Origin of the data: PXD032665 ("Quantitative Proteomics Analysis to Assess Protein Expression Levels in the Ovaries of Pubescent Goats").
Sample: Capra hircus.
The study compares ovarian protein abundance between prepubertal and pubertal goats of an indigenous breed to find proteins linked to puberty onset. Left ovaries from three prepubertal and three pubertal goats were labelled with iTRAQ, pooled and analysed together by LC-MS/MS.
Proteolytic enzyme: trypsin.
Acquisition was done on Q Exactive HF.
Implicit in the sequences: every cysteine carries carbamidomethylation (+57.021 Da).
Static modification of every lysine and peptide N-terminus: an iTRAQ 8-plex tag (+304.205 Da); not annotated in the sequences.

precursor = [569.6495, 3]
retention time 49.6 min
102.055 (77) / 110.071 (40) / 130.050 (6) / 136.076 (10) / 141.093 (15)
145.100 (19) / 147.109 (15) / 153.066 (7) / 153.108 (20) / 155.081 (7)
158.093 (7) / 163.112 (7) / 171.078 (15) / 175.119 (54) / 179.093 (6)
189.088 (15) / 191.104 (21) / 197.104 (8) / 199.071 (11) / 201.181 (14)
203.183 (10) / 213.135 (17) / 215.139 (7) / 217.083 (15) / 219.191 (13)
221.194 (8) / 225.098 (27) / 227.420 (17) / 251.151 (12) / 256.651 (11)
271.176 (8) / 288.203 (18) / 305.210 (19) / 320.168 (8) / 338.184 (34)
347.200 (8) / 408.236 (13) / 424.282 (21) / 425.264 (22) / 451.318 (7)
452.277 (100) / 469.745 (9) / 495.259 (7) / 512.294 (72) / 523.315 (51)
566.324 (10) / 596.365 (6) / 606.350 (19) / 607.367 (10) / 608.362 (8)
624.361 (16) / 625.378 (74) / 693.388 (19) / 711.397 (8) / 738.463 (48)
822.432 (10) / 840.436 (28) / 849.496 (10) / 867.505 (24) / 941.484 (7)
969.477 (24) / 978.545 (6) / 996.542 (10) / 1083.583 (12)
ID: FATSEELLSHLR
Certainty: 99%
Modified residues: only the fixed ones; Formula: C69[13C]7H123N20[15N]O23; Calculated mass: 1705.9306 Da; Error: -2.3 ppm; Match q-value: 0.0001; Order taken from the database: none
What each peak is:
m/z 175.12: y1
m/z 288.20: y2
m/z 425.26: y3
m/z 213.14: y3^2
m/z 512.29: y4
m/z 256.65: y4^2
m/z 625.38: y5
m/z 738.46: y6
m/z 867.51: y7
m/z 996.54: y8
m/z 1083.58: y9
m/z 452.28: b1
m/z 523.32: b2
m/z 624.36: b3
m/z 711.40: b4
m/z 840.44: b5
m/z 969.48: b6
m/z 158.09: y1-NH3
m/z 271.18: y2-NH3
m/z 408.24: y3-NH3
m/z 495.26: y4-NH3
m/z 607.37: y5-H2O
m/z 608.36: y5-NH3
m/z 849.50: y7-H2O
m/z 978.55: y8-H2O
m/z 606.35: b3-H2O
m/z 693.39: b4-H2O
m/z 822.43: b5-H2O
m/z 424.28: a1
m/z 596.37: a3
m/z 941.48: a6
m/z 171.08: internal TS-H2O
m/z 189.09: internal TS
m/z 197.10: internal SH-CO
m/z 199.07: internal SE-H2O
m/z 217.08: internal SE
m/z 225.10: internal SH
m/z 251.15: internal HL
m/z 338.18: internal LSH
m/z 102.06: imm(E)
m/z 110.07: imm(H)
m/z 305.21: tag ion